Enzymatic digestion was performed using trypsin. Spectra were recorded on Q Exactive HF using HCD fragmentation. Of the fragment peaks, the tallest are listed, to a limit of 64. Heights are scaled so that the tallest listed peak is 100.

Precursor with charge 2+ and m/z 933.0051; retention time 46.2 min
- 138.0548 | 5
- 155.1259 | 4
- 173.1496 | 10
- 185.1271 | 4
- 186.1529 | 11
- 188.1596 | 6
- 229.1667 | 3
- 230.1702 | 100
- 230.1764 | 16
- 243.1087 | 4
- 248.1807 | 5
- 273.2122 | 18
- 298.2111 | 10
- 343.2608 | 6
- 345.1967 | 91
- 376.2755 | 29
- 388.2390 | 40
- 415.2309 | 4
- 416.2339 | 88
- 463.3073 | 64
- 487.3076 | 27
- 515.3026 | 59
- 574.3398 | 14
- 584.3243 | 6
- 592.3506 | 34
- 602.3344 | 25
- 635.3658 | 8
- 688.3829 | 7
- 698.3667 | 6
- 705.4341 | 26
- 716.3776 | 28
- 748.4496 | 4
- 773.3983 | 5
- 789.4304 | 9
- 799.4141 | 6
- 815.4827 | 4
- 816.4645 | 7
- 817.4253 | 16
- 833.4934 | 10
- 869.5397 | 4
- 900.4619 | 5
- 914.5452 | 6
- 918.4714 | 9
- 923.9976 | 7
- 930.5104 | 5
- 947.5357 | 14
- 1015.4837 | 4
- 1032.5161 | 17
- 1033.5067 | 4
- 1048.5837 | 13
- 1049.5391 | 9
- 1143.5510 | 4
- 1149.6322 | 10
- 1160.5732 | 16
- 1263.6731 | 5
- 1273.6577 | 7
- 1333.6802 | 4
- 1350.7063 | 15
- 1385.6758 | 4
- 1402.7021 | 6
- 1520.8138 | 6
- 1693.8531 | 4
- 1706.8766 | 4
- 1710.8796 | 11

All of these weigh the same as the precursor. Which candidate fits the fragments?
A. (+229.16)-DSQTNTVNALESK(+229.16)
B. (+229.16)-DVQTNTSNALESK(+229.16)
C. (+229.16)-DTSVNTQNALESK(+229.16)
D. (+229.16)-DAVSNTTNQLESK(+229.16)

D ((+229.16)-DAVSNTTNQLESK(+229.16)). For the b and y ions, the match counts are 9 for A, 9 for B, 9 for C and 22 for D.

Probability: 99%
Ions assigned:
  230.1702 cleaved tag
  243.1087 internal NQ
  345.1967 b1
  376.2755 y1
  388.2390 a2
  416.2339 b2
  463.3073 y2
  487.3076 a3
  515.3026 b3
  574.3398 y3-H2O
  584.3243 b4-H2O
  592.3506 y3
  602.3344 b4
  688.3829 a5
  698.3667 b5-H2O
  705.4341 y4
  716.3776 b5
  789.4304 a6
  799.4141 b6-H2O
  815.4827 y5-H2O
  816.4645 y5-NH3
  817.4253 b6
  833.4934 y5
  900.4619 b7-H2O
  918.4714 b7
  923.9976 p-H2O^2+
  930.5104 y6-NH3
  947.5357 y6
  1015.4837 b8-NH3
  1032.5161 b8
  1048.5837 y7
  1143.5510 b9-NH3
  1149.6322 y8
  1160.5732 b9
  1263.6731 y9
  1273.6577 b10
  1333.6802 y10-NH3
  1350.7063 y10
  1385.6758 b11-NH3
  1402.7021 b11
  1520.8138 y12